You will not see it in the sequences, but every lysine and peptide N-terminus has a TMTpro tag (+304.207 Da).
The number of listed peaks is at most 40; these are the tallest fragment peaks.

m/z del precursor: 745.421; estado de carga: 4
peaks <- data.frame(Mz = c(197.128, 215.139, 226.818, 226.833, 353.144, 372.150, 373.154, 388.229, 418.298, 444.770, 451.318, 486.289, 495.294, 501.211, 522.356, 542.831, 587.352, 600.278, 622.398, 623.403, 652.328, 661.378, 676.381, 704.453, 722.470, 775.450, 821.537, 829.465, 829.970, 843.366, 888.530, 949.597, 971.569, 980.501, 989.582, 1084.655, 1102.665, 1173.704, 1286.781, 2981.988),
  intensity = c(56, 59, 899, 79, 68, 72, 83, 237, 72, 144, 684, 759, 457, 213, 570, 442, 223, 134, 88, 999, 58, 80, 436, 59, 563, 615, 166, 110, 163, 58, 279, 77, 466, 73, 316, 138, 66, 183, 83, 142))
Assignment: IEEVLTLALQNEPSGMQVVTAK
Confidence: confident
PTMs: only the fixed ones | Elemental formula: C119[13C]14H226N28[15N]4O41S | Share of listed intensity explained: 62% | Order not fixed by the main ion series: Q10-E12, P13-M16
Ion assignments: 451.318 = y1+ +K | 522.356 = y2+ +A | 623.403 = y3+ +T | 722.470 = y4+ +V | 821.537 = y5+ +V | 949.597 = y6+ +Q | 661.378 = y10++ | 418.298 = b1+ +I | 676.381 = b3+ +EE | 775.450 = b4+ +V | 888.530 = b5+ +L | 989.582 = b6+ +T | 1102.665 = b7+ +L | 1173.704 = b8+ +A | 1286.781 = b9+ +L | 704.453 = y4-H2O+ | 971.569 = b6-H2O+ | 1084.655 = b7-H2O+ | 197.128 = internal LT-H2O | 215.139 = internal LT | 372.150 = internal QNE | 373.154 = internal PSGM | 501.211 = internal PSGMQ | 600.278 = internal PSGMQV

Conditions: Cleaved with trypsin. Acquisition was done on Orbitrap Fusion Lumos.